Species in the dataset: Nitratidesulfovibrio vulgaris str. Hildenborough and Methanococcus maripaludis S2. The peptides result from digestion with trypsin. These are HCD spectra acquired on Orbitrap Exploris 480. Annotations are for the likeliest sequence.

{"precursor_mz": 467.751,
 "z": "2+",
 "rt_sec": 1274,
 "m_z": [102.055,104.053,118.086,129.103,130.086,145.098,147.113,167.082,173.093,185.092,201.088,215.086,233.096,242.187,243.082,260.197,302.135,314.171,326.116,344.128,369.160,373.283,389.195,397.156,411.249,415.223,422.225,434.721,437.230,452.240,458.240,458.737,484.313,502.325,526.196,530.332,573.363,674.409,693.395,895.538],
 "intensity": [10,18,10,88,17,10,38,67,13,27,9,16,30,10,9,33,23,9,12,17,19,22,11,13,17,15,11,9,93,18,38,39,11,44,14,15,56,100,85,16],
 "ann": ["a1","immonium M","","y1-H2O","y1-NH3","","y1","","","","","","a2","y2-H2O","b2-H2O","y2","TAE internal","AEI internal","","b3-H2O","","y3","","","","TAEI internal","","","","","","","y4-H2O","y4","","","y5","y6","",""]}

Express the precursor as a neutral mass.
933.487 Da, where the mass equals 2 times (m/z − 1.00728).

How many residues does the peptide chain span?
It has 8 residues.

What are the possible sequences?
EMTAEILK, 99%

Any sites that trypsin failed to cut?
Missed sites: 0.

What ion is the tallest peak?
At m/z 674.409 the ion is y6, which denotes the last 6 residues (TAEILK), charge 1+.

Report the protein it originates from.
Ferredoxin (ehbL, Q6LWT3, Methanococcus maripaludis), residues 32 to 39.

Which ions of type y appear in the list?
y1, y2, y3, y4, y5 and y6.